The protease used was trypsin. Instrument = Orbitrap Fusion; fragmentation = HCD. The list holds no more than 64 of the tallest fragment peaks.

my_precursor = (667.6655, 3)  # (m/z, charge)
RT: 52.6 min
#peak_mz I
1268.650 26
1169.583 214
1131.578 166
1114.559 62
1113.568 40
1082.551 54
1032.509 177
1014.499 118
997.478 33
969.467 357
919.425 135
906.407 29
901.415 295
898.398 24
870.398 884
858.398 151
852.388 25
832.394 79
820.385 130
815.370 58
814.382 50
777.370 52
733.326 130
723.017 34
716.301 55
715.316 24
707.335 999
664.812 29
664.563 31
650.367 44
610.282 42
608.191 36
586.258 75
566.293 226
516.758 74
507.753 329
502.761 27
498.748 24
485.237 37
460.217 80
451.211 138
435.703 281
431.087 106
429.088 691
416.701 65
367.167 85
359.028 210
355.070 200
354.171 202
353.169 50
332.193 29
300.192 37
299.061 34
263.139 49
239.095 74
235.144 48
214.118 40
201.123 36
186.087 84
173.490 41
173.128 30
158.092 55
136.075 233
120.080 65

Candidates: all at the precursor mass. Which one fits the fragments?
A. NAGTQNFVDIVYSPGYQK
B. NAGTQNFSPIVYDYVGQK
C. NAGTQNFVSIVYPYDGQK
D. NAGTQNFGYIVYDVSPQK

Best fit: C
Matched b and y ions by option: 6 for A, 5 for B, 18 for C and 4 for D.

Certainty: confident, 99%
Labelled peaks: 120.080: imm F; 136.075: imm Y; 158.092: a2; 173.128: int. SI-CO; 186.087: b2; 201.123: int. SI; 235.144: int. VY-CO; 263.139: int. VY; 300.192: int. VSI; 332.193: y3; 354.171: y6++; 435.703: y7++; 485.237: y8++; 586.258: b6; 610.282: y5; 707.335: y6; 715.316: b7-H2O; 716.301: b7-NH3; 733.326: b7; 814.382: b8-H2O; 815.370: b8-NH3; 832.394: b8; 852.388: y7-H2O; 870.398: y7; 901.415: b9-H2O; 919.425: b9; 969.467: y8; 1014.499: b10-H2O; 1032.509: b10; 1082.551: y9; 1113.568: b11-H2O; 1114.559: b11-NH3; 1131.578: b11; 1169.583: y10; 1268.650: y11